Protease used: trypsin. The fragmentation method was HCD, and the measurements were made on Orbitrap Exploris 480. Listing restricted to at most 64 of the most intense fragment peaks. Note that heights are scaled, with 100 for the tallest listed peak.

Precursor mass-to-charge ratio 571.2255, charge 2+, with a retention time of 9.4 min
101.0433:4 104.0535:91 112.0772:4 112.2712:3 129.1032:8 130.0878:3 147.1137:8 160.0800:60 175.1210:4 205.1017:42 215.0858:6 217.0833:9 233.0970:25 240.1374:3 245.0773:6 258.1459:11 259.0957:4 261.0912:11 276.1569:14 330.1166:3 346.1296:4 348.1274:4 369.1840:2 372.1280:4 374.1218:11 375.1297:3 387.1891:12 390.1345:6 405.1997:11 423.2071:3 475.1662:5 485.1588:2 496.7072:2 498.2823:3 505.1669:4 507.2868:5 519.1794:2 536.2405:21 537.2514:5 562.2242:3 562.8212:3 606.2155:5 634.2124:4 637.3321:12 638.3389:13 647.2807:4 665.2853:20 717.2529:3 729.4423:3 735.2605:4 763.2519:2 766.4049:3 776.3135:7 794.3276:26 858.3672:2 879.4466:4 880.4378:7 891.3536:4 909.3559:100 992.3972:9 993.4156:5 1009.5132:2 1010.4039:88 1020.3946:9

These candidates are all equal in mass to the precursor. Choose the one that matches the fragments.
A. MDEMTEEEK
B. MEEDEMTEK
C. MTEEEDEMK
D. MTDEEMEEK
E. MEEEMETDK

D. Matching the b and y ions to the spectrum gives 4 for A, 7 for B, 5 for C, 11 for D and 5 for E.

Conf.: confident
Matched peaks:
* 147.1137 = y_1+ +K
* 276.1569 = y_2+ +E
* 405.1997 = y_3+ +E
* 536.2405 = y_4+ +M
* 665.2853 = y_5+ +E
* 794.3276 = y_6+ +E
* 909.3559 = y_7+ +D
* 1010.4039 = y_8+ +T
* 233.0970 = b_2+ +MT
* 348.1274 = b_3+ +D
* 606.2155 = b_5+ +EE
* 129.1032 = y_1-H2O+
* 130.0878 = y_1-NH3+
* 258.1459 = y_2-H2O+
* 387.1891 = y_3-H2O+
* 647.2807 = y_5-H2O+
* 776.3135 = y_6-H2O+
* 891.3536 = y_7-H2O+
* 992.3972 = y_8-H2O+
* 215.0858 = b_2-H2O+
* 330.1166 = b_3-H2O+
* 205.1017 = a_2+
* 562.2242 = precursor-H2O++
* 217.0833 = internal TD
* 245.0773 = internal DE
* 259.0957 = internal EE
* 261.0912 = internal EM
* 374.1218 = internal DEE
* 390.1345 = internal EEM
* 475.1662 = internal TDEE
* 519.1794 = internal EEME
* 104.0535 = M immonium